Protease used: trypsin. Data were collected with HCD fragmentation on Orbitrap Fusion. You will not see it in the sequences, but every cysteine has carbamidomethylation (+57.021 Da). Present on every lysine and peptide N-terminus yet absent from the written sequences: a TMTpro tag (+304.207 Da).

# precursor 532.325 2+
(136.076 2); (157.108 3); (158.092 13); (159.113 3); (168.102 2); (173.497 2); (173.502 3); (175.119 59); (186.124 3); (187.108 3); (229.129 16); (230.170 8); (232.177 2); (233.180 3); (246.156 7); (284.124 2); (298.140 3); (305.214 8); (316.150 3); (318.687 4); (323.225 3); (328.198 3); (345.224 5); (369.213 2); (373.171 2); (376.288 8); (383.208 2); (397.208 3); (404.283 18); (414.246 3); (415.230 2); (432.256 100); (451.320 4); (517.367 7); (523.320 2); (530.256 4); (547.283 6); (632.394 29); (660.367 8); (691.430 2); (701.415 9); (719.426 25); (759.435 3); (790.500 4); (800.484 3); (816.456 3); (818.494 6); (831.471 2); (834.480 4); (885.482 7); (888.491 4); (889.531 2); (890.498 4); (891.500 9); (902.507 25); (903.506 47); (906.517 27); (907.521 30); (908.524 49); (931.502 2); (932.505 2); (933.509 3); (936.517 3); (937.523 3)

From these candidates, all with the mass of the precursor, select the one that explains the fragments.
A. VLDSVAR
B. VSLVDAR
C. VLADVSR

Answer: A
Matched b and y ions by option: 12 for A, 6 for B and 6 for C.

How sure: near certain, 99%
Marked peaks: 432.26 [y4], 175.12 [y1], 632.39 [b3], 719.43 [b4], 404.28 [b1], 229.13 [y2-NH3], 158.09 [y1-NH3], 701.42 [b4-H2O], 660.37 [y6], 305.21 [cleaved tag], 376.29 [a1], 517.37 [b2], 246.16 [y2], 818.49 [b5], 547.28 [y5], 345.22 [y3], 790.50 [a5], 530.26 [y5-NH3], 800.48 [b5-H2O], 187.11 [internal-SV], 298.14 [internal-LDS-H2O], 316.15 [internal-LDS], 159.11 [internal-SV-CO], 328.20 [y3-NH3], 414.25 [y4-H2O], 157.11 [y1-H2O], 415.23 [y4-NH3], 373.17 [internal-DSVA], 691.43 [a4], 523.32 [precursor-H2O++], 889.53 [b6]